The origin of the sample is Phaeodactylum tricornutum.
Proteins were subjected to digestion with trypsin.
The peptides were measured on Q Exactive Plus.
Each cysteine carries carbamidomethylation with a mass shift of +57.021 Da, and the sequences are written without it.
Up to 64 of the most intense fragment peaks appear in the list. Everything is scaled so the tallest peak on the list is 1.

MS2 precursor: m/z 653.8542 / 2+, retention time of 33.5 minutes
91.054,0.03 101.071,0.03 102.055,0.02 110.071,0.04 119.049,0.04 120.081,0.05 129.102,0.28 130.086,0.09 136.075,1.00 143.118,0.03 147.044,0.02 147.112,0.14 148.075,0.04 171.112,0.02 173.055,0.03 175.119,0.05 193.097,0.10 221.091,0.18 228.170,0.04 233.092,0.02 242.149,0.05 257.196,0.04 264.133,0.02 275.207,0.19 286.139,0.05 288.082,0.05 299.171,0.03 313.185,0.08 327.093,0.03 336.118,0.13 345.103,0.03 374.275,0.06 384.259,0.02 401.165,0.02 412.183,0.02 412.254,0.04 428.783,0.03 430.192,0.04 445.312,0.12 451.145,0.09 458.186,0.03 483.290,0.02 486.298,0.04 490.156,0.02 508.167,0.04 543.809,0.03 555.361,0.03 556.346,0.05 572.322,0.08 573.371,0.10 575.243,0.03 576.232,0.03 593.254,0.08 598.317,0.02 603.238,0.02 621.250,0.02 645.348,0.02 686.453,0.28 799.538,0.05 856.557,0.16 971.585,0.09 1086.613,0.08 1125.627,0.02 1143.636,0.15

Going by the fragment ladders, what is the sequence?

In neutral form, the 2+ precursor at m/z 653.8542 has a mass of 1305.694 Da.

Here is the y series, read from the C-terminus and starting from water plus a proton (19.018):
y1 147.112: +128.094 = K
y2 275.207: +128.095 = K
y3 374.275: +99.068 = V
y4 445.312: +71.037 = A
y5 573.371: +128.059 = Q
y6 686.453: +113.082 = L/I
y7 799.538: +113.085 = L/I
y8 856.557: +57.019 = G
y9 971.585: +115.028 = D
y10 1086.613: +115.028 = D
y11 1143.636: +57.023 = G
From the last y ion to the whole peptide (MH+): 163.07 = Y

We read the b series from the N-terminus, starting from a proton (1.007):
b2 221.091: +220.084 = a gap that fits G + Y (order open)
b3 336.118: +115.027 = D
b4 451.145: +115.027 = D
b5 508.167: +57.022 = G
b6 621.250: +113.083 = L/I

Matched to YGDDGILQAVKK, 1305.693 Da calc. The ladders do not distinguish L from I.

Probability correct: 0.99
Ion assignments: 101.071 Q immonium | 129.102 y1-H2O | 130.086 y1-NH3 | 136.075 Y immonium | 143.118 int GI-CO | 147.112 y1 | 171.112 int GI | 173.055 int GD | 193.097 a2 | 221.091 b2 | 228.170 int VK | 242.149 int LQ | 257.196 y2-H2O | 275.207 y2 | 286.139 int DGI | 288.082 int GDD | 299.171 int QAV | 313.185 int LQA | 336.118 b3 | 345.103 int GDDG | 374.275 y3 | 401.165 int DDGI | 412.254 int GILQ | 428.783 y8++ | 445.312 y4 | 451.145 b4 | 486.298 y9++ | 490.156 b5-H2O | 508.167 b5 | 543.809 y10++ | 556.346 y5-NH3 | 572.322 y11++ | 573.371 y5 | 593.254 a6 | 603.238 b6-H2O | 621.250 b6 | 686.453 y6 | 799.538 y7 | 856.557 y8 | 971.585 y9 | 1086.613 y10 | 1125.627 y11-H2O | 1143.636 y11